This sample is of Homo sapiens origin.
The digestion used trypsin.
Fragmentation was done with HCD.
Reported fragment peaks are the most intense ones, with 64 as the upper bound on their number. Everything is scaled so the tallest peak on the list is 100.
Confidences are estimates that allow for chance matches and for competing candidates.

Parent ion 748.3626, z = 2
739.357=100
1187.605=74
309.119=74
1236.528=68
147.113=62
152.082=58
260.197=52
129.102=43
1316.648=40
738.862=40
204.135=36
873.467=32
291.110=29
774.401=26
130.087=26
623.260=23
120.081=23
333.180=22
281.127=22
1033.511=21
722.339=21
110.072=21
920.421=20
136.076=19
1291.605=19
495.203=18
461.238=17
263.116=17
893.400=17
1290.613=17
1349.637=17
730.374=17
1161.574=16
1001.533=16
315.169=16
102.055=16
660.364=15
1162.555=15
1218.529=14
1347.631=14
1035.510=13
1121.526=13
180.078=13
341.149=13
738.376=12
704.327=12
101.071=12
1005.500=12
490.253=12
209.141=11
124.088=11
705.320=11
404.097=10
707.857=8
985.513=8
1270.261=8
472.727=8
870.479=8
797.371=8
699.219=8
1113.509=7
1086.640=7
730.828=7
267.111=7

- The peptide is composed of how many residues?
  Residue count: 12.

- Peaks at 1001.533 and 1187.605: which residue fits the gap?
  Peak-to-peak difference 186.072; matches tryptophan (W), residue mass 186.079.

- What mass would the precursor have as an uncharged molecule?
  The m/z less the proton mass (1.00728), all multiplied by 2, is 1494.711 Da.

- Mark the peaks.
  147.113 is y1, 260.197 is y2, 490.253 is y4, 660.364 is y6, 774.401 is y7, 873.467 is y8, 1001.533 is y9, 1187.605 is y10, 1316.648 is y11, 180.078 is b1, 309.119 is b2, 495.203 is b3, 623.260 is b4, 722.339 is b5, 893.400 is b7, 1236.528 is b10, 1349.637 is b11, 129.102 is y1-H2O, 130.087 is y1-NH3, 291.110 is b2-H2O, 704.327 is b5-H2O, 1218.529 is b10-H2O, 152.082 is a1, 281.127 is a2, 739.357 is precursor-H2O++, 101.071 is imm Q, 102.055 is imm E, 110.072 is imm H

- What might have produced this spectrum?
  {"[Acetyl]-HEWQVNGLDDIK": "very high"}